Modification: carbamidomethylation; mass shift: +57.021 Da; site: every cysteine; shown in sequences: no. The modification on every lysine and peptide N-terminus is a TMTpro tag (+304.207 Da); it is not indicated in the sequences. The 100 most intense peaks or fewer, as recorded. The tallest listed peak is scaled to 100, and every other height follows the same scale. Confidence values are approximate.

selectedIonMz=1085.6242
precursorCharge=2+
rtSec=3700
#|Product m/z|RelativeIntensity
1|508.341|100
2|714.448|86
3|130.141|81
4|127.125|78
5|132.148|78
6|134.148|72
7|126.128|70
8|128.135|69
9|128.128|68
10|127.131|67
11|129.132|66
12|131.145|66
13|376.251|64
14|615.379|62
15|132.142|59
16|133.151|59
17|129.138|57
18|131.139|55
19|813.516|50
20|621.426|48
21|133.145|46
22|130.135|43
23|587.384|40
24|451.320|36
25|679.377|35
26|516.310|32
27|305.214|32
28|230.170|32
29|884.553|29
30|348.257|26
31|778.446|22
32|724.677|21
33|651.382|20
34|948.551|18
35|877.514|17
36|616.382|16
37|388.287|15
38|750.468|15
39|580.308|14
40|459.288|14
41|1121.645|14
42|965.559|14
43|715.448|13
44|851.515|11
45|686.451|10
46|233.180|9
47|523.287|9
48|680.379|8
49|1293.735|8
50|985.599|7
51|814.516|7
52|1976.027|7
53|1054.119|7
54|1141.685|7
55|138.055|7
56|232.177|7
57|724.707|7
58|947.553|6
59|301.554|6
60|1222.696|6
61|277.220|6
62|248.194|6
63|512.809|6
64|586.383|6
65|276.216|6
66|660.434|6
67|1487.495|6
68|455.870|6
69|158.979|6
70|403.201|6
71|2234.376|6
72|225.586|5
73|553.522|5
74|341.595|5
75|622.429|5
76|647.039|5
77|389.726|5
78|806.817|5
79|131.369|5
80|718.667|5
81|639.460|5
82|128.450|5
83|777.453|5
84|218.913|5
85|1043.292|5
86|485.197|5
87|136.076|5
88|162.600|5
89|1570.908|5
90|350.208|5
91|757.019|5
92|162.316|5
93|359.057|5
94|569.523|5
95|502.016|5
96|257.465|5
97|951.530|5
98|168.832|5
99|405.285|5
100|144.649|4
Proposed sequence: AM[Oxidation]GVVVATGVNTEIGK 99%
Modifications: oxidation on M2; Monoisotopic mass: 2169.2324 Da; Error: +0.7 ppm; Explained intensity: 84%; Order not fixed by the main ion series: G9-V10
Assigned peaks: 126.128 (reporter) | 127.125 (reporter) | 127.131 (reporter) | 128.128 (reporter) | 128.135 (reporter) | 129.132 (reporter) | 129.138 (reporter) | 130.135 (reporter) | 130.141 (reporter) | 131.139 (reporter) | 131.145 (reporter) | 132.142 (reporter) | 132.148 (reporter) | 133.145 (reporter) | 133.151 (reporter) | 134.148 (reporter) | 305.214 (cleaved tag) | 348.257 (a(1)) | 376.251 (b(1)) | 403.201 (internal M[Oxidation]GVV) | 451.320 (y(1)) | 459.288 (b(2)-CH4SO) | 508.341 (y(2)) | 516.310 (b(3)-CH4SO) | 523.287 (b(2)) | 580.308 (b(3)) | 615.379 (b(4)-CH4SO) | 616.382 (b(4)-CH4SO M+1) | 621.426 (y(3)) | 622.429 (y(3) M+1) | 651.382 (a(4)) | 679.377 (b(4)) | 680.379 (b(4) M+1) | 714.448 (b(5)-CH4SO) | 715.448 (b(5)-CH4SO M+1) | 750.468 (y(4)) | 778.446 (b(5)) | 813.516 (b(6)-CH4SO) | 814.516 (b(6)-CH4SO M+1) | 851.515 (y(5)) | 877.514 (b(6)) | 884.553 (b(7)-CH4SO) | 947.553 (y(6)-H2O) | 948.551 (b(7)) | 965.559 (y(6)) | 985.599 (b(8)-CH4SO) | 1121.645 (y(8)) | 1141.685 (b(10)-CH4SO) | 1222.696 (y(9)) | 1293.735 (y(10))

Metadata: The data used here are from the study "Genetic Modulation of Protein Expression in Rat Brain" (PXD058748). The material is from Rattus norvegicus. Sample details: material: whole brain. The protease used was trypsin. Data were collected with HCD fragmentation on Orbitrap Fusion.